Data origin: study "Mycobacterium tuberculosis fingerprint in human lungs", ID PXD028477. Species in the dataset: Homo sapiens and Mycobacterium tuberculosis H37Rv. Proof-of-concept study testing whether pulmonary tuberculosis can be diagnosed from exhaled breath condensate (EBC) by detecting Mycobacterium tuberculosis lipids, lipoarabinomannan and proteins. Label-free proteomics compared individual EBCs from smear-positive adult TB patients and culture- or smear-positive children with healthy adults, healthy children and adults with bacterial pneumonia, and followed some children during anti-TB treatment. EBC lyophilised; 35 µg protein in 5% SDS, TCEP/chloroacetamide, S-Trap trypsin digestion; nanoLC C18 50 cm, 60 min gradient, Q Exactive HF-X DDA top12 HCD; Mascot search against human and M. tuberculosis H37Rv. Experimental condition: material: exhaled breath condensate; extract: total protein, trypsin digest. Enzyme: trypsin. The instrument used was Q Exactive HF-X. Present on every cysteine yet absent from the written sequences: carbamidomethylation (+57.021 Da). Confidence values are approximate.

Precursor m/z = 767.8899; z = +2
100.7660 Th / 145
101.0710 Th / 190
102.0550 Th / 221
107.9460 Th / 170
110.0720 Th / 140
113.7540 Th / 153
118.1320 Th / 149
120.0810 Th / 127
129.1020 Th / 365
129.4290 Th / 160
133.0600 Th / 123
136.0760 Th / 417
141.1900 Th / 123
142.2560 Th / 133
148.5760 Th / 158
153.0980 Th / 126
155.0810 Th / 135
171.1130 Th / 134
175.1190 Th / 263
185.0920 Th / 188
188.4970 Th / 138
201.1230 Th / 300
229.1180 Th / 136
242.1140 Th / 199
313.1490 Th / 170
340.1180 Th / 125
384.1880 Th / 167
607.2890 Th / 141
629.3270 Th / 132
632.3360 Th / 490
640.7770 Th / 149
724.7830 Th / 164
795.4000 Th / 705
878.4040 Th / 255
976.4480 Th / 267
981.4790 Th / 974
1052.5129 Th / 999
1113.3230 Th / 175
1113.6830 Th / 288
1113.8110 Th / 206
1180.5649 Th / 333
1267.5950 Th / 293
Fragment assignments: y8 1052.51 | y7 981.48 | y6 795.40 | y5 632.34 | Imm-Y 136.08 | y9 1180.56 | y10 1267.60 | y1 175.12 | Imm-E 102.06 | int. GPS 242.11 | Imm-Q 101.07 | int. PS 185.09 | int. PSQ 313.15 | int. PSQA 384.19 | int. GP 155.08 | b2 171.11
First choice: IGPSQAWYTENLR
P(correct): 99%
PTMs: none
Calculated monoisotopic mass: 1533.7576 Da
Error: +5.0 ppm
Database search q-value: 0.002
Source protein: Probable arabinosyltransferase B (embB, P9WNL7)
Protein's organism: Mycobacterium tuberculosis
Observed mass: 1533.765 Da